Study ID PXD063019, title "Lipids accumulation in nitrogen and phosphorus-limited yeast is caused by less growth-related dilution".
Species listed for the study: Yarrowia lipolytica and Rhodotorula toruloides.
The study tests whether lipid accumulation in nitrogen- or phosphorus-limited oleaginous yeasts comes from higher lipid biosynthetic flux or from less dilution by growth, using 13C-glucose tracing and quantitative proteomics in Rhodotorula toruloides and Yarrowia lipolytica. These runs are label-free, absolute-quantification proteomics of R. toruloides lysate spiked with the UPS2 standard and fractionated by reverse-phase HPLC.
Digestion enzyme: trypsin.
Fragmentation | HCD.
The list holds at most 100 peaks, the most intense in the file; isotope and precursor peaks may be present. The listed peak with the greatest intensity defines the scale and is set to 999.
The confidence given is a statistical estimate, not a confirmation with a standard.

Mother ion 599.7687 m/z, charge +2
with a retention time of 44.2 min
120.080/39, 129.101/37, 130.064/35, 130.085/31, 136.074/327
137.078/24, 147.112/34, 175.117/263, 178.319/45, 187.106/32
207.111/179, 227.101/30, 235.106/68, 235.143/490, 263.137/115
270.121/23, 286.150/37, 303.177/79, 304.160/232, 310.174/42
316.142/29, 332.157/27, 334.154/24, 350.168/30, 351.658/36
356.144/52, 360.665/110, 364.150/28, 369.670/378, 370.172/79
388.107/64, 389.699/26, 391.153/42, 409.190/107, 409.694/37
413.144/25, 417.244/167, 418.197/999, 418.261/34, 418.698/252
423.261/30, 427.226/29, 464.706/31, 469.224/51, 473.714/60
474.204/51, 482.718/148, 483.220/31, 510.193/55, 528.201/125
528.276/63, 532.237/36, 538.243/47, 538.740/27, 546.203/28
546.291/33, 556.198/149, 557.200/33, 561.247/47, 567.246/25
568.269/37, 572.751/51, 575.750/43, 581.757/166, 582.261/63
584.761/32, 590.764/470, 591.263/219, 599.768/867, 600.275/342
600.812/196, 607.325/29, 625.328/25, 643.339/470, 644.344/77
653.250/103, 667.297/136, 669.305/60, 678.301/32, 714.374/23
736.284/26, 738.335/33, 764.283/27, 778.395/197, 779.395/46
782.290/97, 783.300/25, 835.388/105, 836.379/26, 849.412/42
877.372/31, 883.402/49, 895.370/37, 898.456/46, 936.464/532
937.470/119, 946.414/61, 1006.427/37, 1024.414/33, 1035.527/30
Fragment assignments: no ion series assigned
Peptide candidates: no reliable match
Observed mass: 1197.523 Da